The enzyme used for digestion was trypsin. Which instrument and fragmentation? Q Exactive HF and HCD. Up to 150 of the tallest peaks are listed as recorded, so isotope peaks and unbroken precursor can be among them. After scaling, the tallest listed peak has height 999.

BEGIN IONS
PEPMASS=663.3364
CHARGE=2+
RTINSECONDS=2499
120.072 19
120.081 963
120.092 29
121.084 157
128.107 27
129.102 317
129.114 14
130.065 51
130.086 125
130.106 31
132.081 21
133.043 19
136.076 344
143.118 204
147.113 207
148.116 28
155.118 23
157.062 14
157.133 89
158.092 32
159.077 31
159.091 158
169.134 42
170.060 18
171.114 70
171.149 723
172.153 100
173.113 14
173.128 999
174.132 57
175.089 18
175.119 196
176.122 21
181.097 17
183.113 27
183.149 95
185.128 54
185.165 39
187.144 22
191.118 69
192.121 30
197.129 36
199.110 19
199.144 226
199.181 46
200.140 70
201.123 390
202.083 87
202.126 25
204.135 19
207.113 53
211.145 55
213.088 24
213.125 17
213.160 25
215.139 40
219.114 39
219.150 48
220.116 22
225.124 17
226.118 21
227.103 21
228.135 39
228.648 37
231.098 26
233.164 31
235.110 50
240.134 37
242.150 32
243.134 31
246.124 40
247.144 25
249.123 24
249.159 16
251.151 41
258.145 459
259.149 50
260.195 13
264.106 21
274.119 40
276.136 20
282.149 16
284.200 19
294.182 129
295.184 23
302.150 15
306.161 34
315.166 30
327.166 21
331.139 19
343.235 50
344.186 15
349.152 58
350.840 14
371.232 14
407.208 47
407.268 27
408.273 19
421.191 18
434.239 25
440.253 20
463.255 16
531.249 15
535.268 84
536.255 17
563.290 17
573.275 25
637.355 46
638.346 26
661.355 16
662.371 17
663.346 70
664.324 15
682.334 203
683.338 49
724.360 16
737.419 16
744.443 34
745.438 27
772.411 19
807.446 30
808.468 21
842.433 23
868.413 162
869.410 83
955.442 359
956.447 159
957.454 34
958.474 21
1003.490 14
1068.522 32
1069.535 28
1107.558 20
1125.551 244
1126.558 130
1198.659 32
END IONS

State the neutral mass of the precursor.
With 1.00728 as the proton mass, (m/z − 1.00728) × 2 = 1324.658 Da.

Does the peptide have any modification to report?
None to report.

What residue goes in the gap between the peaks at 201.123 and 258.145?
Difference 57.022, in line with glycine (G) (residue mass 57.021).

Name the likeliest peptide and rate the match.
SLGLSWFQTMR
Match confidence: firm, 99%

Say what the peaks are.
y1 = 175.119, y2 = 306.161, y3 = 407.208, y4 = 535.268, y5 = 682.334, y6 = 868.413, y7 = 955.442, y8 = 1068.522, y9 = 1125.551, b2 = 201.123, b3 = 258.145, b4 = 371.232, y1-17 = 158.092, b2-18 = 183.113, b3-18 = 240.134, b5-18 = 440.253, b9-17 = 1003.490, a2 = 173.128, a4 = 343.235, int LG-28 = 143.118, int LG = 171.114, int SW-28 = 246.124, int SW = 274.119, int FQ = 276.136, int LGL = 284.200, imm(F) = 120.081, imm(R) = 129.114, imm(W) = 159.091, imm(F) iso1 = 121.084, a2 iso1 = 174.132, y1 iso1 = 176.122, b2 iso1 = 202.126, b3 iso1 = 259.149, y5 iso1 = 683.338, y6 iso1 = 869.410, y7 iso1 = 956.447, y7 iso2 = 957.454, y8 iso1 = 1069.535, y9 iso1 = 1126.558

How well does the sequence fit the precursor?
Error in ppm: -1.2 (calculated m/z 663.3372).

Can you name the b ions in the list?
b2, b3 and b4.

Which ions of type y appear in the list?
y1, y2, y3, y4, y5, y6, y7, y8 and y9.